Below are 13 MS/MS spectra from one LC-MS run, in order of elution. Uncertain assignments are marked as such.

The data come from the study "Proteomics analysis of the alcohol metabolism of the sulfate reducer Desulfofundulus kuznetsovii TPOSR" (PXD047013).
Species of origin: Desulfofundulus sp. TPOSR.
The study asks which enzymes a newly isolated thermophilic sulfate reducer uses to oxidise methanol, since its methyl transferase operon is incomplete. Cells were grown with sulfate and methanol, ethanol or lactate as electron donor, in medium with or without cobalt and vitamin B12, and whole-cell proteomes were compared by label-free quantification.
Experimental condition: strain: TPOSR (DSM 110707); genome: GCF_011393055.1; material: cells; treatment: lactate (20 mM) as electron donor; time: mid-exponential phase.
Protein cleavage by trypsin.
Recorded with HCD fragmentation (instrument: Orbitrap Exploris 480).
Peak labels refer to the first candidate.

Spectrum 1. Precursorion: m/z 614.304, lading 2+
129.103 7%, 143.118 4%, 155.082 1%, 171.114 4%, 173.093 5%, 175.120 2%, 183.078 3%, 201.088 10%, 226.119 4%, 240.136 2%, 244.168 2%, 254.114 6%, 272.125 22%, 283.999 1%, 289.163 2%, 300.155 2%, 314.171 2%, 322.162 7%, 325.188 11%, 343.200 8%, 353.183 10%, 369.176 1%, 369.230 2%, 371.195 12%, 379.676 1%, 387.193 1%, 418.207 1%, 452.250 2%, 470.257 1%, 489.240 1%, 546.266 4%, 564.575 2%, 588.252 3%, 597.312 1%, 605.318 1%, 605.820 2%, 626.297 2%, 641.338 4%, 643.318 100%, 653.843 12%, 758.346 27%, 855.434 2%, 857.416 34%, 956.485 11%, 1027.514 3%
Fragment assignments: 175.120 y1 +R, 289.163 y3 +GG, 418.207 y4 +E, 489.240 y5 +A, 546.266 y6 +G, 643.318 y7 +P, 322.162 y7^2, 758.346 y8 +D, 379.676 y8^2, 857.416 y9 +V, 956.485 y10 +V, 1027.514 y11 +A, 201.088 b2 +EA, 272.125 b3 +A, 371.195 b4 +V, 470.257 b5 +V, 626.297 y7-17, 183.078 b2-18, 254.114 b3-18, 353.183 b4-18, 452.250 b5-18, 173.093 a2, 343.200 a4, 143.118 int(AV-28), 155.082 int(PG), 171.114 int(AV), 226.119 int(PGA), 314.171 int(VVD), 369.176 int(VDPG)
Sequence: EAAVVDPGAEGGR (firm, 99%)
Modifications: none | Elemental formula: C50H82N16O20 | Matched intensity: 84% | Order not fixed by the main ion series: E1-A2

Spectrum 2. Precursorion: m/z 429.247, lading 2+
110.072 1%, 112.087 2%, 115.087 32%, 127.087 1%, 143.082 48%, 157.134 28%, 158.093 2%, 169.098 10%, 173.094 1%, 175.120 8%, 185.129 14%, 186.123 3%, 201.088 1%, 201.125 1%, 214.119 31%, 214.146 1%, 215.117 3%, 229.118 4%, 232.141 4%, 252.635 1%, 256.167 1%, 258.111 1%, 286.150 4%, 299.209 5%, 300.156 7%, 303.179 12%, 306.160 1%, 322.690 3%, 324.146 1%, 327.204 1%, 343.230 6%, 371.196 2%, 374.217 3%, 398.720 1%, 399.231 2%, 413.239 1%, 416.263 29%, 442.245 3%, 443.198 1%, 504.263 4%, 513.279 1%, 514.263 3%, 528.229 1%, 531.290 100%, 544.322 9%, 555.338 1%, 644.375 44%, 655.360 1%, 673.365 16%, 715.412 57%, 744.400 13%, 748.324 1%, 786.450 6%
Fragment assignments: 175.120 y1 +R, 232.141 y2 +G, 303.179 y3 +A, 416.263 y4 +L, 531.290 y5 +D, 644.375 y6 +I, 322.690 y6^2, 715.412 y7 +A, 786.450 y8 +A, 143.082 b2 +AA, 214.119 b3 +A, 327.204 b4 +I, 158.093 y1-17, 215.117 y2-17, 286.150 y3-17, 513.279 y5-18, 514.263 y5-17, 115.087 a2, 186.123 a3, 299.209 a4, 157.134 int(AI-28), 185.129 int(AI), 201.125 int(ID-28), 229.118 int(ID), 256.167 int(AAI), 300.156 int(AID), 371.196 int(AAID), 413.239 int(AIDL), 112.087 imm(R-17)
Sequence: AAAIDLAGR (firm, 99%)
Modifications: none | Elemental formula: C36H64N12O12 | Matched intensity: 84% | Order not fixed by the main ion series: none

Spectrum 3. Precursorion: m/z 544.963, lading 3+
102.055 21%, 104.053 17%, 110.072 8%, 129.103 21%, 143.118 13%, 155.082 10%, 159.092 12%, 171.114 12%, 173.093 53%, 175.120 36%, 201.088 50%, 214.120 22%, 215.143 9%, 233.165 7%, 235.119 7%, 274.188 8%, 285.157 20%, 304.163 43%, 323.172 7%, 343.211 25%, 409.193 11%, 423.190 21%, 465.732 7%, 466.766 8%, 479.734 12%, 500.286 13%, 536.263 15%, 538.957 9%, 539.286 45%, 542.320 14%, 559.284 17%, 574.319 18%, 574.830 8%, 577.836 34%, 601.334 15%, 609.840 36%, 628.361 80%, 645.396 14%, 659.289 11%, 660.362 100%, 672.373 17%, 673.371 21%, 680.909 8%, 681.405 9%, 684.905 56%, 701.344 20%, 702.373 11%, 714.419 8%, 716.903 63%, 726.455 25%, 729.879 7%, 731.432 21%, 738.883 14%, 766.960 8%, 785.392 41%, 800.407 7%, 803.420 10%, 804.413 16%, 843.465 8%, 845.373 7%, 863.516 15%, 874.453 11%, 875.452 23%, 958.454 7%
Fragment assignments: 175.120 y1 +R, 304.163 y2 +E, 574.319 y9^2, 609.840 y10^2 +A, 660.362 y11^2 +T, 716.903 y12^2 +I, 201.088 b2 +AE, 542.320 y9-64^2, 577.836 y10-64^2, 628.361 y11-64^2, 684.905 y12-64^2, 785.392 b8-18, 173.093 a2, 538.957 prec-18^3, 539.286 prec-17^3, 102.055 imm(E), 104.053 imm(M)
Sequence: AEITAAM(+15.99)VKELRER (good, 90%)
Modifications: oxidation on M7 | Elemental formula: C68H121N21O23S | Matched intensity: 54% | Order not fixed by the main ion series: A1-E2, A6-R12
Likely also present: VNAMITDPAR, 2+, precursor 544.28. Ions: 214.120 b2, 285.157 b3, 343.211 y3, 559.284 y5, 672.373 y6, 874.453 y8

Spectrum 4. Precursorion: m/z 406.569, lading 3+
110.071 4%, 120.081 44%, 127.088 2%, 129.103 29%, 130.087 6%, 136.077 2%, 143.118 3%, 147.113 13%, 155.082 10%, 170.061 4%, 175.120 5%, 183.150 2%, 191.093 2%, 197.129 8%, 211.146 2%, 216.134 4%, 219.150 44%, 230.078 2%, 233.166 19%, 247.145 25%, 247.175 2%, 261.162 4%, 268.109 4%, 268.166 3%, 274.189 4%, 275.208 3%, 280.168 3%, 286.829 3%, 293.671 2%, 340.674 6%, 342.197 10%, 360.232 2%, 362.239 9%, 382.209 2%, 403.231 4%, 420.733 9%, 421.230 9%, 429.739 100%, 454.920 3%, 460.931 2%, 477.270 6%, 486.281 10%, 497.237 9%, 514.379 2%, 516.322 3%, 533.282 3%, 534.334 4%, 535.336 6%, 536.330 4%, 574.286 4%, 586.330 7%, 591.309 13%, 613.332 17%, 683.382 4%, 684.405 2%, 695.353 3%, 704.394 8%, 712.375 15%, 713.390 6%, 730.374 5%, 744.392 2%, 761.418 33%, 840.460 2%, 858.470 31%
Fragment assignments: 147.113 y1 +K, 275.208 y2 +K, 362.239 y3 +S, 477.270 y4 +D, 591.309 y5 +N, 704.394 y6 +L, 761.418 y7 +G, 858.470 y8 +P, 429.739 y8^2, 286.829 y8^3, 486.281 y9^2 +L, 247.145 b2 +VF, 360.232 b3 +L, 129.103 y1-18, 130.087 y1-17, 574.286 y5-17, 744.392 y7-17, 840.460 y8-18, 420.733 y8-18^2, 421.230 y8-17^2, 219.150 a2, 127.088 int(PG-28), 155.082 int(PG), 183.150 int(LP-28), 211.146 int(LP), 216.134 int(SK), 230.078 int(ND), 233.166 int(FL-28), 261.162 int(FL), 268.166 int(LPG), 382.209 int(PGLN), 497.237 int(PGLND), 120.081 imm(F)
Sequence: VFLPGLNDSKK (firm, 99%)
Modifications: none | Elemental formula: C56H92N14O16 | Matched intensity: 76% | Order not fixed by the main ion series: V1-F2

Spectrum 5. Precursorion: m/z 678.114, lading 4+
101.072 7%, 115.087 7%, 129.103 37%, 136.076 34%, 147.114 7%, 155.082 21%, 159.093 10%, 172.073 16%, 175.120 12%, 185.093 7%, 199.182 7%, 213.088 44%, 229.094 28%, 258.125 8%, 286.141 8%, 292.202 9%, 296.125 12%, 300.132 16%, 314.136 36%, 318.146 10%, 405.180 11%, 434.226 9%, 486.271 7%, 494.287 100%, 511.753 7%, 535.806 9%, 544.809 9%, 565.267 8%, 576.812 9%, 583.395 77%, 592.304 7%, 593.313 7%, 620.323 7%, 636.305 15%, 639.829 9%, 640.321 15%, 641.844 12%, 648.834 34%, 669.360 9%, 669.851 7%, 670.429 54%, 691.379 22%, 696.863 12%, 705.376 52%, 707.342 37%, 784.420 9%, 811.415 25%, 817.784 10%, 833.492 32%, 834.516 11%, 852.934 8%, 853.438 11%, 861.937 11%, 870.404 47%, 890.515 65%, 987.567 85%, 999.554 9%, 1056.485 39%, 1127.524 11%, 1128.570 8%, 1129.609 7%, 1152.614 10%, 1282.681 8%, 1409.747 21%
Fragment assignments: 175.120 y1 +R, 583.395 y5, 292.202 y5^2, 670.429 y6 +S, 833.492 y7 +Y, 890.515 y8 +G, 987.567 y9 +P, 494.287 y9^2, 544.809 y10^2 +T, 486.271 b4, 1152.614 b10, 576.812 b10^2, 620.323 b11^2 +S, 648.834 b12^2 +G, 1409.747 b13 +L, 705.376 b13^2, 811.415 b15^2 +PD, 861.937 b16^2 +T, 535.806 y10-18^2, 1282.681 y12-18, 641.844 y12-18^2, 511.753 b9-17^2, 639.829 b12-18^2, 640.321 b12-17^2, 696.863 b13-17^2, 852.934 b16-18^2, 155.082 int(PG), 185.093 int(SP), 213.088 int(PD), 296.125 int(PDT-18), 314.136 int(PDT), 318.146 int(PGY), 405.180 int(PGYS), 101.072 imm(Q), 136.076 imm(Y), 853.438 b16-18^2 iso1
Sequence: KNDKPEAQQISGLPDTPGYSPVLVR (firm, 99%)
Modifications: none | Elemental formula: C119H193N33O39 | Matched intensity: 68% | Order not fixed by the main ion series: K1-K4, P5-I10, P14-D15, P21-V24
Likely also present: NGGAWYAAMGTEK, 2+, precursor 678.31. Ions: 147.114 y1, 172.073 b2, 229.094 b3, 300.132 b4, 434.226 y4, 565.267 y5, 636.305 y6, 707.342 y7, 870.404 y8, 1056.485 y9, 1127.524 y10

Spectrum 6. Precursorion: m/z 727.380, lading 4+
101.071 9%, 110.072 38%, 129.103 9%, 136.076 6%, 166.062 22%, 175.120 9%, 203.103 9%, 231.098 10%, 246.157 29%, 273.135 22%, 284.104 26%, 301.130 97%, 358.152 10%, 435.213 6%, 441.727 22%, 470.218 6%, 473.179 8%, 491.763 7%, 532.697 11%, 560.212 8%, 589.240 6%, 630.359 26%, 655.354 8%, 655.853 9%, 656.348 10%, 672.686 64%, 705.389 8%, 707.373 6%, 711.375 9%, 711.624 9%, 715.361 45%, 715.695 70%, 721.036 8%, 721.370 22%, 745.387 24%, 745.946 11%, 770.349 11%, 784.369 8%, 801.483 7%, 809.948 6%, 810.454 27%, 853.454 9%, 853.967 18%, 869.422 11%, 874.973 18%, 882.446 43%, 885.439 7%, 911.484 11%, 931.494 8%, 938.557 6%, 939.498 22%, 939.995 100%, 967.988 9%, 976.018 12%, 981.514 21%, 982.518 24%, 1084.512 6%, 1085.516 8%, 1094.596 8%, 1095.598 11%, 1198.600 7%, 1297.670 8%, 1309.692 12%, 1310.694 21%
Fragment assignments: 175.120 y1 +R, 246.157 y2 +A, 801.483 y7, 784.369 b7, 810.454 y14-17^2, 711.375 prec-64^4, 101.071 imm(Q), 110.072 imm(H), 711.624 prec-64^4 iso1
Sequence: M(+15.99)HLTDGLTQEQM(+15.99)PQKVVHTVELLAR (tentative, 60%)

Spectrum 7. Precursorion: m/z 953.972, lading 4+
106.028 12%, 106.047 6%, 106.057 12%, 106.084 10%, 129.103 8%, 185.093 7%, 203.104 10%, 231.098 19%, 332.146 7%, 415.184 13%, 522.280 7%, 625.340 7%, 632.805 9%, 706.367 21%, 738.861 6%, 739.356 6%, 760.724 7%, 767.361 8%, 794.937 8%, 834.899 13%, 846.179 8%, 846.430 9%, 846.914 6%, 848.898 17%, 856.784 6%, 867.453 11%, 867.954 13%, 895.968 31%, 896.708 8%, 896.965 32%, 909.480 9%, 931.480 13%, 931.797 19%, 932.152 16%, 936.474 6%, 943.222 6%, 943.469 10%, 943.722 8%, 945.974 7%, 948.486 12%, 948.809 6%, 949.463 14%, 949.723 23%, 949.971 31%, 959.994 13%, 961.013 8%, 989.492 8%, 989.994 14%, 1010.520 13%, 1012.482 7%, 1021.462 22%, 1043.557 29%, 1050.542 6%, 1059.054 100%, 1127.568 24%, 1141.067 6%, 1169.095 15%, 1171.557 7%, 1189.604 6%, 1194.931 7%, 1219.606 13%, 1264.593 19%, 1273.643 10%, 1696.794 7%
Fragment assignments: 867.453 y16^2, 895.968 y17^2 +G, 959.994 y18^2 +Q, 1010.520 y19^2 +T, 1059.054 y20^2 +P, 706.367 y20^3, 760.724 y21^3 +Y, 1169.095 y22^2 +G, 1219.606 y23^2 +T, 931.480 y26^3 +PEK, 1127.568 y31^3, 1194.931 y33^3 +TT, 231.098 b2 +TE, 332.146 b3 +T, 1021.462 b9, 738.861 b13^2, 767.361 b14^2 +G, 1696.794 b15 +Y, 848.898 b15^2, 1050.542 y20-17^2, 415.184 b4-18, 203.104 a2, 949.463 prec-18^4, 949.723 prec-17^4, 739.356 b13^2 iso1, 867.954 y16^2 iso1, 949.971 prec-17^4 iso1
Sequence: TETTPYGRDPEKTGYPTQGPEMVAAITREGAYVAR (good, 90%)
Modifications: none | Elemental formula: C165H258N46O56S | Matched intensity: 55% | Order not fixed by the main ion series: T1-E2, P5-D9, P10-K12, P20-R35

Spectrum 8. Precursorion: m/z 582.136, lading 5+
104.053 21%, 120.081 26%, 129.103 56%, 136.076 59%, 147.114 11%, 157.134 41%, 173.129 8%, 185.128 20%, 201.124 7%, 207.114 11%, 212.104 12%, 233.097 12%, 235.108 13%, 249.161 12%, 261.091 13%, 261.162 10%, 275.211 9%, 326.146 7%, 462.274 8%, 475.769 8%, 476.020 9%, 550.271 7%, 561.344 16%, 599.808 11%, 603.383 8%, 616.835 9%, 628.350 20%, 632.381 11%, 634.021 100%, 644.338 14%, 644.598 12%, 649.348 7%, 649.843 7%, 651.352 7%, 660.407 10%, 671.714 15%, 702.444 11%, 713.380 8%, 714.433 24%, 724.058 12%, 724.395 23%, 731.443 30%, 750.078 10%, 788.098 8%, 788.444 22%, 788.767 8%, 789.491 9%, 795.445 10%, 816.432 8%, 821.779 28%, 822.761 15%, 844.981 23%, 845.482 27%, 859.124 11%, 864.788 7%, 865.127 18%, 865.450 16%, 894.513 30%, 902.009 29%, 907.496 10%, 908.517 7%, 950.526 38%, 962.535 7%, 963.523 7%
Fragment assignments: 147.114 y1 +K, 275.211 y2 +K, 603.383 y5 +QTV, 702.444 y6 +V, 714.433 y12^2, 844.981 y14^2 +NF, 902.009 y15^2 +N, 950.526 y16^2 +P, 634.021 y16^3, 671.714 y17^3 +L, 235.108 b2 +FS, 462.274 b4 +KV, 561.344 b5 +V, 660.407 b6 +V, 731.443 b7 +A, 894.513 b8 +Y, 129.103 y1-18, 207.114 a2, 173.129 int(TV-28), 201.124 int(TV), 212.104 int(PN), 326.146 int(PNN), 120.081 imm(F), 136.076 imm(Y), 845.482 y14^2 iso1
Sequence: FSKVVVAYLPNNFPRFPEVVQTVKK (firm, 99%)
Modifications: none | Elemental formula: C139H216N34O34 | Matched intensity: 54% | Order not fixed by the main ion series: F1-S2, K3-V4, N12-F13, P14-V19, Q21-V23

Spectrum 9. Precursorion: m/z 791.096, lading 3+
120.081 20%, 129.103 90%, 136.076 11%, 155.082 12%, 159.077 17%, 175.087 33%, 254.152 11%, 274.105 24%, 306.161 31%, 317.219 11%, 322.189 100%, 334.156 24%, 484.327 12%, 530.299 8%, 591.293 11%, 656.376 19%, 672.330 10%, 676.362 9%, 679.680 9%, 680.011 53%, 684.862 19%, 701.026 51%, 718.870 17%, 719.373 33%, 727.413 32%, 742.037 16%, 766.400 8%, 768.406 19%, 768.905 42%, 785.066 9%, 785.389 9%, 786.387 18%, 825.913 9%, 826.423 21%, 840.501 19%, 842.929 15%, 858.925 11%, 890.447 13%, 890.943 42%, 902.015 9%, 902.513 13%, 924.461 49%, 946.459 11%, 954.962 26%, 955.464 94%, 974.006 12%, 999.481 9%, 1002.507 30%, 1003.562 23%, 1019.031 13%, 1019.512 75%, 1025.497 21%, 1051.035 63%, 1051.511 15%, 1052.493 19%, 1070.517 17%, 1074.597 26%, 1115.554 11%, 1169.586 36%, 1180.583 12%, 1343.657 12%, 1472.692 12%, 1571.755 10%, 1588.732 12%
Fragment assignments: 484.327 y4, 656.376 y6 +GD, 727.413 y7 +A, 840.501 y8 +I, 1003.562 y9 +Y, 1074.597 y10 +A, 999.481 b8, 1070.517 b9 +A, 1169.586 b10 +V, 684.862 b12^2 +KA, 766.400 b13^2 +Y, 136.076 imm(Y)
Sequence: DEIRIDQEAVKAYIAGDIVPR (good, 90%)
Modifications: none | Elemental formula: C104H171N29O34 | Matched intensity: 15% | Order not fixed by the main ion series: D1-E8, G16-D17, I18-R21

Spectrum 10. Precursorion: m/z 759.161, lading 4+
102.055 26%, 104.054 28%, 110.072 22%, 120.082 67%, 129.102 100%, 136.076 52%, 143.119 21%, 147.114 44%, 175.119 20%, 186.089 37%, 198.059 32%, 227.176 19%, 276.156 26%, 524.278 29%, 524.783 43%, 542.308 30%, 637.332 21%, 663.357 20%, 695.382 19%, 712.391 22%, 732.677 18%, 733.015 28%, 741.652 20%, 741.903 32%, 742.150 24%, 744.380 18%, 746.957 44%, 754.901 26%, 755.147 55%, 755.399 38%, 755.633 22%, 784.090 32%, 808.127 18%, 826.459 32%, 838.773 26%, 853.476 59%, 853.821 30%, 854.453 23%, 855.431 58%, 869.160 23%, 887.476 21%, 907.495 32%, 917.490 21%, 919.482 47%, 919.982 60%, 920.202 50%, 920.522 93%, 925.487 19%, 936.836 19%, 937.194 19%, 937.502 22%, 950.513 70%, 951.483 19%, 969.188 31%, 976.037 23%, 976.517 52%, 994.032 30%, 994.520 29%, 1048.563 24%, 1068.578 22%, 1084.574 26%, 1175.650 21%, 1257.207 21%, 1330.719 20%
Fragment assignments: 147.114 y1 +K, 276.156 y2 +E, 950.513 y8, 524.278 y9^2 +P, 855.431 y14^2, 919.482 y15^2 +K, 976.037 y16^2 +L, 712.391 y18^3 +AL, 755.399 y19^3 +E, 186.089 b2 +AN, 994.032 b17^2, 695.382 b18^3 +P, 129.102 y1-18, 754.901 prec-17^4, 102.055 imm(E), 120.082 imm(F), 136.076 imm(Y), 755.147 prec-17^4 iso1, 919.982 y15^2 iso1
Sequence: ANEDKVLEALLKEERTFPPPAYFVEK (good, 90%)
Modifications: none | Elemental formula: C140H217N33O42 | Matched intensity: 40% | Order not fixed by the main ion series: A1-N2, E3-L7, A9-L10, E13-F17, P19-V24

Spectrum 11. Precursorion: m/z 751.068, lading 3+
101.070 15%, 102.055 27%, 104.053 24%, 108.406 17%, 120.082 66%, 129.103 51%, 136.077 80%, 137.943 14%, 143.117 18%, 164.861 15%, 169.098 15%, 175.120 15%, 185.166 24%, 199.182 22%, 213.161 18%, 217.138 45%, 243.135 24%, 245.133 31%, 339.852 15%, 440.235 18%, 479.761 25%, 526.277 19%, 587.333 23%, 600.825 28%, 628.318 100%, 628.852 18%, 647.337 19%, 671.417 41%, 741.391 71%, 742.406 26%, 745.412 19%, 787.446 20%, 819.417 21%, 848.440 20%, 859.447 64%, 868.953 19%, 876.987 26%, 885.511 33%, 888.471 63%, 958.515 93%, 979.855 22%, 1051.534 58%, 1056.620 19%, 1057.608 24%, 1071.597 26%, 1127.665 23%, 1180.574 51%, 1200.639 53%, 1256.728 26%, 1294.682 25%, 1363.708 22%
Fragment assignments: 175.120 y1 +R, 440.235 y4 +HGA, 628.318 y6 +ST, 888.471 y8 +FI, 1051.534 y9 +Y, 526.277 y9^2, 1180.574 y10 +E, 647.337 y11^2 +L, 245.133 b4^2, 859.447 b8, 958.515 b9 +V, 479.761 b9^2, 1071.597 b10 +L, 1200.639 b11 +E, 600.825 b11^2, 1363.708 b12 +Y, 185.166 int(VL-28), 213.161 int(VL), 243.135 int(LE), 102.055 imm(E), 120.082 imm(F), 136.077 imm(Y)
Sequence: ANFREGLAVLEYFISTHGAR (good, 90%)
Modifications: none | Elemental formula: C102H155N29O29 | Matched intensity: 56% | Order not fixed by the main ion series: A1-R4, E5-A8, F13-I14, S15-T16, H17-A19

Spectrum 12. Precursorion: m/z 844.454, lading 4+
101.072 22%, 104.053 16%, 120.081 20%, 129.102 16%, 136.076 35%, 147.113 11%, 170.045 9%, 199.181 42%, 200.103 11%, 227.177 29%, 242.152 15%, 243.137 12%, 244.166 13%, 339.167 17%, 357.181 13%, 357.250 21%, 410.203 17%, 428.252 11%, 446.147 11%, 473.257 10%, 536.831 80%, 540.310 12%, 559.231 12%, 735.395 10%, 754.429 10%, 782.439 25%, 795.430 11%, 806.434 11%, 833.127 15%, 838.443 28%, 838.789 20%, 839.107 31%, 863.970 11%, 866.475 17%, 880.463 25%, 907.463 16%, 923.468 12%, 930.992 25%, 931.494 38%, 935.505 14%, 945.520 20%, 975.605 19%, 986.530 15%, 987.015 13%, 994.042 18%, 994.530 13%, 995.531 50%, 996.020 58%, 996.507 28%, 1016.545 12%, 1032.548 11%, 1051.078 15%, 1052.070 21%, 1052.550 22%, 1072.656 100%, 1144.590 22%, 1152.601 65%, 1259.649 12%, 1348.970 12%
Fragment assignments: 147.113 y1 +K, 357.250 y3 +PL, 975.605 y9, 1072.656 y10 +P, 536.831 y10^2, 994.042 y18^2, 242.152 b2 +QL, 540.310 b5 +NAI, 782.439 b7 +LE, 945.520 b8 +Y, 1016.545 b9 +A, 1144.590 b10 +Q, 129.102 y1-18, 863.970 y16-17^2, 339.167 b3-17, 410.203 b4-17, 101.072 a1, 357.181 int(LNE), 104.053 imm(M), 136.076 imm(Y)
Sequence: QLNAILEYAQMLNELNTDDIPPTAHVLPLK (good, 90%)
Modifications: none | Elemental formula: C151H244N38O47S | Matched intensity: 39% | Order not fixed by the main ion series: Q1-L2, N3-I5, L6-E7, M11-L12, N13-I20, P22-L27, P28-L29

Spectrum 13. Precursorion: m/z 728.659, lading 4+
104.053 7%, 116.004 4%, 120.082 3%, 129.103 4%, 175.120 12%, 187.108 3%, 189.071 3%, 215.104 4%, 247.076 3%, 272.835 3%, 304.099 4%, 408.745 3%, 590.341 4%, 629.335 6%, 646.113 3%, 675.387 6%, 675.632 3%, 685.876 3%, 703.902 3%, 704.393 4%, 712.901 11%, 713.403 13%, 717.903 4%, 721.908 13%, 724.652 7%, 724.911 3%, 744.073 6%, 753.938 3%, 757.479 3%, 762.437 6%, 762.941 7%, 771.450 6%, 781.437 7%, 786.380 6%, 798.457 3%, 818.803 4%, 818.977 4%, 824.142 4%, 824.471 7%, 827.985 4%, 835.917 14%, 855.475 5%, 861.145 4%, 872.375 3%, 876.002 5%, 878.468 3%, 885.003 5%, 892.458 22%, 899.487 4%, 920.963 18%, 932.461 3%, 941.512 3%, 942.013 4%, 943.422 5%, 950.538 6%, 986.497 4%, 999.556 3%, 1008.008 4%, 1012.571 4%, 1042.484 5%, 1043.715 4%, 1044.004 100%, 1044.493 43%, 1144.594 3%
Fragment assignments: 175.120 y1 +R, 408.745 y6^2, 272.835 y6^3, 721.908 y12^2, 771.450 y13^2 +V, 827.985 y14^2 +L, 885.003 y15^2 +N, 590.341 y15^3, 950.538 y16^2 +M, 781.437 y20^3, 824.142 y21^3 +K, 215.104 b2 +VD, 899.487 b8, 1012.571 b9 +L, 629.335 b11^2 +MN, 685.876 b12^2 +L, 712.901 y12-18^2, 713.403 y12-17^2, 762.437 y13-18^2, 762.941 y13-17^2, 818.977 y14-18^2, 876.002 y15-18^2, 941.512 y16-18^2, 942.013 y16-17^2, 187.108 a2, 104.053 imm(M), 824.471 y21^3 iso1
Sequence: VDVQKLDTLMNLVGELVIDRTRLDR (good, 90%)
Modifications: none | Elemental formula: C125H219N37O40S | Matched intensity: 33% | Order not fixed by the main ion series: V1-D2, V3-Q4, L6-T8, G14-D19, R20-D24